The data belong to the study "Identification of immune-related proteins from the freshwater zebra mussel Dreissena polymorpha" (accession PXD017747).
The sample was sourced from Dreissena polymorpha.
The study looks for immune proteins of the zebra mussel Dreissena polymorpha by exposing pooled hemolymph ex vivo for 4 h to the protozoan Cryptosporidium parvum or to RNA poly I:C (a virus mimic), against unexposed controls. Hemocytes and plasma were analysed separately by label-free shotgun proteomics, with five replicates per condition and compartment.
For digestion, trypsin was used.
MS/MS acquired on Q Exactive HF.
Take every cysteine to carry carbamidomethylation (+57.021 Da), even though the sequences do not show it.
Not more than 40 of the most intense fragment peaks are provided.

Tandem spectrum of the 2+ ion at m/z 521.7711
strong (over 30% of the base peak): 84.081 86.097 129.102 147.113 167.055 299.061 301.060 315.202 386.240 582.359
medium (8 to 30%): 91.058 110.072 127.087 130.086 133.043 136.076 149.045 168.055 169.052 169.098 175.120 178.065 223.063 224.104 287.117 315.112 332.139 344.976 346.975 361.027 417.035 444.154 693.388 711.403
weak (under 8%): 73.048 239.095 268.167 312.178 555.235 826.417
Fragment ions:
| m/z | ion |
|---|---|
| 147.113 | y1 +K |
| 315.202 | y3 +PA |
| 386.240 | y4 +A |
| 582.359 | y6 +PV |
| 711.403 | y7 +E |
| 332.139 | b2 +CK(carb) |
| 129.102 | y1-H2O |
| 130.086 | y1-NH3 |
| 693.388 | y7-H2O |
| 315.112 | b2-NH3 |
| 444.154 | b3-NH3 |
| 133.043 | a1 |
| 268.167 | int. PVA |
| 84.081 | imm(K-NH3) |
Possible peptides:
1. CK(carb)EPVAPAK - good, 85%
Precursor mass error: -0.1 ppm
Matched intensity: 45%
From protein: Sushi, von Willebrand factor type A, EGF and pentraxin domain-containing protein 1 (DPMN_082738, A0A9D3Y9T2)
Protein's organism: Dreissena polymorpha
Order taken from the database: C1-K2, P4-V5, P7-A8